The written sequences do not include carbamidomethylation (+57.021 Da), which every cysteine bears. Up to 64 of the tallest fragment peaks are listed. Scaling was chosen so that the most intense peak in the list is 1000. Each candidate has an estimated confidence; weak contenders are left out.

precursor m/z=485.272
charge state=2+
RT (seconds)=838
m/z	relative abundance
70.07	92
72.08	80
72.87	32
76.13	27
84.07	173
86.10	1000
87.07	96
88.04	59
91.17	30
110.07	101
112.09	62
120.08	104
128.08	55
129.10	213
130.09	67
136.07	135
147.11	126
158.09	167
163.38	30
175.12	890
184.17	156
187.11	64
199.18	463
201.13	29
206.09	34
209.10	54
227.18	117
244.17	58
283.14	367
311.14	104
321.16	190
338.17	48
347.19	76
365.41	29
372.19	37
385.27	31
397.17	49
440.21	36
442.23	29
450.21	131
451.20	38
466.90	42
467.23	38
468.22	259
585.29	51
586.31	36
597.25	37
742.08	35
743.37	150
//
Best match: ILSATHAEK [highly likely, 85%]; or anything else [less likely, 15%]
Modifications: none
Calculated monoisotopic mass: 968.5291 Da
Bond coverage: 4 of 8
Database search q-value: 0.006
Organism: Streptococcus pneumoniae
Measured neutral mass: 968.529 Da
Ion assignments:
  86.10 imm(L/I)
  110.07 imm(H)
  129.10 y1-H2O
  130.09 y1-NH3
  147.11 y1
  199.18 a2
  227.18 b2
  347.19 y3
  372.19 y7(2+)
  467.23 y4-NH3
  585.29 y5
  743.37 y7

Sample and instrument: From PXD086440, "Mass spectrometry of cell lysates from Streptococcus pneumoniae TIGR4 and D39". Species in the dataset: Streptococcus pneumoniae TIGR4 and Streptococcus pneumoniae D39. Conditions of this sample: strain: TIGR4; genotype: wild type; material: cell lysate; extract: size-exclusion fractions 4-5, >10 kDa, SDS-PAGE band. Protease used: trypsin. MS used: Q Exactive HF.